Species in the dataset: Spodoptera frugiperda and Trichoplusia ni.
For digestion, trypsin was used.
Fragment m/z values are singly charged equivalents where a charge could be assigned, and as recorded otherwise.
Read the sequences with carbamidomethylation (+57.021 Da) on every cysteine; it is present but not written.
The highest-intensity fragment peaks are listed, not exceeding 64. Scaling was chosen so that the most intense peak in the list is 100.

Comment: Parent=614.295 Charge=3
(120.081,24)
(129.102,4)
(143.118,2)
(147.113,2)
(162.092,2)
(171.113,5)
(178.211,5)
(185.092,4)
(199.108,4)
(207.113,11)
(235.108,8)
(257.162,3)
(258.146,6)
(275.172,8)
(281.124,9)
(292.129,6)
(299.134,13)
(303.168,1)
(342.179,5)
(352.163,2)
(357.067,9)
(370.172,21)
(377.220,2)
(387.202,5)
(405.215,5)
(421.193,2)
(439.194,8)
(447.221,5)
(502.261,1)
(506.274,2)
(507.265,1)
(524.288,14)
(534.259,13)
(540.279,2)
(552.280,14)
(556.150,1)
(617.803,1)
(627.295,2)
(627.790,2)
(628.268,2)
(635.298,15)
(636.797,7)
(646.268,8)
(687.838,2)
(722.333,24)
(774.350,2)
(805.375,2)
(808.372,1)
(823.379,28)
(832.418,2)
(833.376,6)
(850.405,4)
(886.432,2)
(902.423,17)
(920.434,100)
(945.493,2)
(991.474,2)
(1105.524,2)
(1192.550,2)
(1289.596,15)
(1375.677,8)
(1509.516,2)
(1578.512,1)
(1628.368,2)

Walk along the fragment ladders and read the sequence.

Precursor m/z 614.295, charge 3+, neutral mass 1839.863 Da.

y series (read from the C-terminus; start 19.018, water plus a proton):
y1 147.113: +128.095 = K
y2 275.172: +128.059 = Q
y4 447.221: +172.049 = a gap, perhaps D + G
y5 534.259: +87.038 = S
y6 635.298: +101.039 = T
y7 722.333: +87.035 = S
y8 823.379: +101.046 = T
y9 920.434: +97.055 = P
y10 991.474: +71.040 = A
y11 1105.524: +114.050 = N
y12 1192.550: +87.026 = S
y13 1289.596: +97.046 = P
MH+ - last y ion: 551.27 = residues not identified by this step

Beginning at a proton (1.007), read the b ions from the N-terminus:
b2 235.108: +234.101 = a gap, perhaps A + Y, or F + S, or H + P
b4 439.194: +204.086 = a gap, perhaps F + G
b5 552.280: +113.086 = L/I
b? 850.405: +298.125 = residues not identified by this step

These steps get as far as [234.101 Da][204.086 Da]LPSNAPTSTS[172.049 Da]QK, leaving the gaps open. Read L as L or I.

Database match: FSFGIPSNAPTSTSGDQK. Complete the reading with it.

The gap of 234.101 is FS, calculated 234.100.
The gap of 204.086 is FG, calculated 204.090.
The gap of 172.049 is GD, calculated 172.048.
Calculated mass 1839.864 Da; observed 1839.863 Da.

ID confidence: high, 99%
Fragment matches: 120.081 (imm(F)); 129.102 (y1-H2O); 143.118 (internal GI-CO); 147.113 (y1); 171.113 (internal GI); 185.092 (internal PS); 199.108 (internal PT); 207.113 (a2); 235.108 (b2); 257.162 (y2-H2O); 258.146 (y2-NH3); 275.172 (y2); 281.124 (internal PSN-H2O); 292.129 (internal SFG); 299.134 (internal PSN); 370.172 (internal PSNA); 405.215 (internal SFGI); 421.193 (b4-H2O); 439.194 (b4); 447.221 (y4); 524.288 (a5); 534.259 (y5); 552.280 (b5); 635.298 (y6); 636.797 (y13-NH3 2+); 722.333 (y7); 805.375 (y8-H2O); 823.379 (y8); 833.376 (b8-NH3); 850.405 (b8); 902.423 (y9-H2O); 920.434 (y9); 991.474 (y10); 1105.524 (y11); 1192.550 (y12); 1289.596 (y13)